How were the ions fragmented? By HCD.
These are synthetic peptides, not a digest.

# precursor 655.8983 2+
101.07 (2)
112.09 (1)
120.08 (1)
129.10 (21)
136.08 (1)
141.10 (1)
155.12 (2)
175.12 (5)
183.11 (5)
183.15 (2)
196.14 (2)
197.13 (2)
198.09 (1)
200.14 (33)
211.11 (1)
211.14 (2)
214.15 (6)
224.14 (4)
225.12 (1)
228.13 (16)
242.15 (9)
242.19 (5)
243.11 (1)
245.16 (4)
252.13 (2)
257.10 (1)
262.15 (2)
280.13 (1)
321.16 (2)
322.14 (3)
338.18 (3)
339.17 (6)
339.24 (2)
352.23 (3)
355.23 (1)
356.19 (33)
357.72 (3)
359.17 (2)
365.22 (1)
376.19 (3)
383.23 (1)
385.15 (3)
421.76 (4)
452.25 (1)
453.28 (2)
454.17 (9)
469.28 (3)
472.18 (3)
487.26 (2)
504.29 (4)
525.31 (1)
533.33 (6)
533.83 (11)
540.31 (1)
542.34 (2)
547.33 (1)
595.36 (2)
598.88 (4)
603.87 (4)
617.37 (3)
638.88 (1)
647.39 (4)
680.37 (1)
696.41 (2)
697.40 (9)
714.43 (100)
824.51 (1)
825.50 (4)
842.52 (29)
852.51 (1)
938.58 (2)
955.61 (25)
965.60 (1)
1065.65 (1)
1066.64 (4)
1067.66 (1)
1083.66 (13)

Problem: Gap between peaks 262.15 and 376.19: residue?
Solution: It works out to 114.04, which fits asparagine (N) (residue mass 114.04).

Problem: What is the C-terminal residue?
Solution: R, arginine.

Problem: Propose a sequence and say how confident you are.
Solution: NLQLKPLKNSR (confident, 99%)

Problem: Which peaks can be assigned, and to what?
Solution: 175.12 (y1 +R), 262.15 (y2 +S), 376.19 (y3 +N), 504.29 (y4 +K), 617.37 (y5 +L), 714.43 (y6 +P), 357.72 (y6++), 842.52 (y7 +K), 421.76 (y7++), 955.61 (y8 +L), 1083.66 (y9 +Q), 542.34 (y9++), 598.88 (y10++ +L), 228.13 (b2 +NL), 356.19 (b3 +Q), 469.28 (b4 +L), 359.17 (y3-NH3), 487.26 (y4-NH3), 696.41 (y6-H2O), 697.40 (y6-NH3), 824.51 (y7-H2O), 825.50 (y7-NH3), 938.58 (y8-NH3), 1065.65 (y9-H2O), 1066.64 (y9-NH3), 533.33 (y9-H2O++), 533.83 (y9-NH3++), 211.11 (b2-NH3), 338.18 (b3-H2O), 339.17 (b3-NH3), 452.25 (b4-NH3), 200.14 (a2), 647.39 (parent-NH3++), 183.15 (internal-PL-CO), 211.14 (internal-PL), 214.15 (internal-LQ-CO), 242.15 (internal-LQ), 242.19 (internal-LK), 339.24 (internal-LKP), 355.23 (internal-LQL), 453.28 (internal-PLKN), 540.31 (internal-PLKNS), 101.07 (imm Q), 112.09 (imm R-NH3)

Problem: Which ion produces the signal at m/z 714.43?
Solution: The signal at m/z 714.43 corresponds to y6, namely the last 6 residues (PLKNSR), charge 1+.

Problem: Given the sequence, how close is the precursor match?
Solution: The m/z calculates to 655.8988, so the error is -0.7 ppm.